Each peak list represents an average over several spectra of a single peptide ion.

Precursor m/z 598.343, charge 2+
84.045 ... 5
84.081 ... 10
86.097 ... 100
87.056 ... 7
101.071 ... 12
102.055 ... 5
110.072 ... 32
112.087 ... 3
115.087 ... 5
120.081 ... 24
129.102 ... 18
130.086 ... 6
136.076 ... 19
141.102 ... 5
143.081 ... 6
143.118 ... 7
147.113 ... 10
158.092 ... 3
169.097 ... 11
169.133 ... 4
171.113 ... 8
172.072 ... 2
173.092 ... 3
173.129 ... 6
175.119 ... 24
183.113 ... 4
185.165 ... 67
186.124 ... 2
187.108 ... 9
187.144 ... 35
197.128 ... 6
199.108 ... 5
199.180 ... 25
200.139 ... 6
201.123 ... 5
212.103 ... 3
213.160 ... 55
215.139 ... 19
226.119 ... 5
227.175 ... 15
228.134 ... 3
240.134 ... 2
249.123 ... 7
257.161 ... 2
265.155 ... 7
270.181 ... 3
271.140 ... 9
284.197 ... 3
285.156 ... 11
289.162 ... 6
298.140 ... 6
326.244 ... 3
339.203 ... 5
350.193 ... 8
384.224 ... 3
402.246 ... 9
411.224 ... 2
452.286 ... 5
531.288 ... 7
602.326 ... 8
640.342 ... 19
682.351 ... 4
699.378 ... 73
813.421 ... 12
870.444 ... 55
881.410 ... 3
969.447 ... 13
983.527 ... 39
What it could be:
1) VLLGNPAEINR | confident, 99%
Chemical formula: C52H90N16O16
Bonds covered: 9 of 10
Protein: Phosphate acetyltransferase (pta, P0A9M8)
Residues whose order the peaks leave open: V1-L2
Assigned peaks:
Imm-E-18 84.045
Imm-L/I 86.097
Imm-N 87.056
Imm-E 102.055
Imm-R-17 112.087
int PA-28 141.102
int LG-28 143.118
y1-17 158.092
int PA 169.097
int LG 171.113
int GN 172.072
y1 175.119
a2 185.165
int LL-28 199.180
int IN-28 200.139
int NP 212.103
b2 213.160
int LL 227.175
int IN 228.134
int LLG 284.197
int LGN 285.156
y2 289.162
int PAE 298.140
b3 326.244
y6^2+ 350.193
y3 402.246
int PAEI 411.224
y4 531.288
y5 602.326
y6-17 682.351
y6 699.378
y7 813.421
y8 870.444
y9 983.527

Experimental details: The sample originates from Escherichia coli. Fragmentation type: HCD.